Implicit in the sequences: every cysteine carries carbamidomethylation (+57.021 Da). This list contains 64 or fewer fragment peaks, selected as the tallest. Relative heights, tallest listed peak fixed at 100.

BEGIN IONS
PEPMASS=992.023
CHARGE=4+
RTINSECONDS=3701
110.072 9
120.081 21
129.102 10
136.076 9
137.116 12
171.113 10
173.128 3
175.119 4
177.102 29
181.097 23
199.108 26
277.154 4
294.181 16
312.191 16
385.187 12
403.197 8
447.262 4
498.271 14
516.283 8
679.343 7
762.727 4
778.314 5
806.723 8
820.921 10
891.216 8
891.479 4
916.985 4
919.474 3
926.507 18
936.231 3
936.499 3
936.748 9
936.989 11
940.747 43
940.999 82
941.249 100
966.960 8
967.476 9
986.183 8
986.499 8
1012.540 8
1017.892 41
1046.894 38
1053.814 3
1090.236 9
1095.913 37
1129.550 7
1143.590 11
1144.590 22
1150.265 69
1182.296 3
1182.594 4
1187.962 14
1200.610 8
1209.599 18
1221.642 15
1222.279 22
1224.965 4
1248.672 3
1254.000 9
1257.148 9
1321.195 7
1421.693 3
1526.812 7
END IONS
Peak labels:
175.119	y(1) +R
926.507	y(7)
1526.812	y(12)
820.921	y(14)²⁺ +GG
966.960	y(16)²⁺ +YE
1143.590	y(19)²⁺ +PKK
762.727	y(19)³⁺
1200.610	y(20)²⁺ +N
1257.148	y(21)²⁺ +L
1321.195	y(22)²⁺ +K
940.999	y(32)⁴⁺
403.197	b(4)
516.283	b(5) +I
679.343	b(6) +Y
1221.642	b(32)³⁺
1248.672	y(21)-NH3²⁺
385.187	b(4)-H2O
498.271	b(5)-H2O
177.102	a(2)
294.181	internal PTI-H2O
312.191	internal PTI
120.081	Imm-F
136.076	Imm-Y
941.249	y(32)⁴⁺ iso1
Interpretation: GFPTIYFSPAN(deam)KKLNPKKYEGGRELSDFISYLQR
Est. probability: 0.70
Could also be: GFPTIYFSPANKKLNPKKYEGGRELSDFISYLQR isolated at M+1 (confidence 0.20)
Protein match: Protein disulfide-isomerase A3 (PDIA3, P30101)
Position in protein: 449-482
Protein's organism: Homo sapiens
Precursor neutral mass: 3964.063 Da

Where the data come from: Organism(s): Homo sapiens. Sample conditions: strain: MCF-7; material: cell lysate; method: SILAC, Q Exactive; silac pair: MCF-7 vs MCF-7 control. The digestion used trypsin. Fragmentation was carried out by HCD.